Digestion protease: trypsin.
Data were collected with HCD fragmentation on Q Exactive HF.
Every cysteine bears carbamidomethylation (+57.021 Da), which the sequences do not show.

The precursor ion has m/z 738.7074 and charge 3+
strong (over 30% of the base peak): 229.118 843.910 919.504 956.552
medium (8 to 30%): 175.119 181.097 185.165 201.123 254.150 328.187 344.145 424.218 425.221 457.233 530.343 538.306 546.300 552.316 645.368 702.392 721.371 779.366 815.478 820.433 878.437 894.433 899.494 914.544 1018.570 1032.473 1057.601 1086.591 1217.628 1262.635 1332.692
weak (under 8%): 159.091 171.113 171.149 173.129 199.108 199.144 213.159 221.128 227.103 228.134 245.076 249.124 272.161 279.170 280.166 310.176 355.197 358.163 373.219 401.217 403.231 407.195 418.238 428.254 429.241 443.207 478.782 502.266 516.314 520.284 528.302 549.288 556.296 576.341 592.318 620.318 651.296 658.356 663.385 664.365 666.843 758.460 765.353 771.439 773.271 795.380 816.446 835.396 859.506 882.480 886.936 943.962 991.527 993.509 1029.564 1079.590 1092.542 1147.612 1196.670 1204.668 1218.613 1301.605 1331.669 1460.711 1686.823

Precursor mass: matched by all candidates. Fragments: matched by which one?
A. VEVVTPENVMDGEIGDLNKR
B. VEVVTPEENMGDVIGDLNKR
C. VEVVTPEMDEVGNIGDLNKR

B, namely VEVVTPEENMGDVIGDLNKR. The b and y ions that match come to 15 for A, 20 for B and 15 for C.

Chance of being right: 99%
Ions assigned: y1 175.119, a2 201.123, b2 229.118, b3-18 310.176, b3 328.187, b5 528.302, y4 530.343, y5 645.368, y6 702.392, y14^2+ 795.380, y7 815.478, y15-17^2+ 835.396, y15^2+ 843.910, y16^2+ 894.433, y8 914.544, y17^2+ 943.962, y18^2+ 993.509, y9 1029.564, y10 1086.591, y11 1217.628, y12 1331.669, y13 1460.711, y15 1686.823
Apparently also in the isolation window: VLDEVVVTAMGVSR (2+), giving b2 213.159, y4 418.238, b4 457.233, b5 556.296, y6 620.318, y7 721.371, y8 820.433, y9 919.504, y10 1018.570, y11 1147.612, y12 1262.635